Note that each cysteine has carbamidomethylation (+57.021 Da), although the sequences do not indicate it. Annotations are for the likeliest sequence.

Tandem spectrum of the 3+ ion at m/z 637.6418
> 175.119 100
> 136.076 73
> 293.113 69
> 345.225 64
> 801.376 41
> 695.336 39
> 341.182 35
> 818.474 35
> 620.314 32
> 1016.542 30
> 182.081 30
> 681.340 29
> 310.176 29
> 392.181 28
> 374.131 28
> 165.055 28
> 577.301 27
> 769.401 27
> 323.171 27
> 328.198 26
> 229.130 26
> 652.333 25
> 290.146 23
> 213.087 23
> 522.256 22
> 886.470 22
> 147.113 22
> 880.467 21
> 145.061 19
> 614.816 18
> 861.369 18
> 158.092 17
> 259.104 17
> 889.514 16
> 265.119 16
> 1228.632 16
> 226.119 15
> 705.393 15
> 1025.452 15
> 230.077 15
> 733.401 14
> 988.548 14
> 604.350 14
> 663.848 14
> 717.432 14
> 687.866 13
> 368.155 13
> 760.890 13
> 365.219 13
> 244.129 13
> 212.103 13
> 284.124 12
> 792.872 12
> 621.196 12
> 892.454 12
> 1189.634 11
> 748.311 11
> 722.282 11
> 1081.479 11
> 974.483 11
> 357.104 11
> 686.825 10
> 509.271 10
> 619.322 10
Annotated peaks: 182.08 -> y1 | 310.18 -> y2 | 522.26 -> y4 | 886.47 -> y8 | 1189.63 -> y10 | 663.85 -> y11++ | 769.40 -> y13++ | 145.06 -> b2 | 259.10 -> b3 | 374.13 -> b4 | 722.28 -> b7 | 1025.45 -> b9 | 695.34 -> b13++ | 801.38 -> b15++ | 760.89 -> y13-NH3++ | 357.10 -> b4-NH3 | 686.83 -> b13-NH3++ | 341.18 -> internal-PDK | 365.22 -> internal-PPGL | 577.30 -> internal-PPGLPD | 652.33 -> internal-PNHFR | 136.08 -> immonium Y
Proposed peptides:
- SGNDPNHFRPPGLPDKY (secure)
Mods: none
Elemental formula: C85H123N25O26
Backbone bonds with an ion: 9 of 16
Precursor neutral mass: 1909.904 Da
Order taken from the database: S1-G2, P5-N6, F8-R9, P10-L13, P14-D15

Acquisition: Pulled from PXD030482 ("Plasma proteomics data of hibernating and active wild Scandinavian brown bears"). Taxonomy: Ursus arctos arctos. The sample: material: blood plasma (EDTA); extract: 50K MWCO filter permeate. The digest was prepared with trypsin. Fragmentation was carried out by HCD, with Q Exactive HF as the instrument.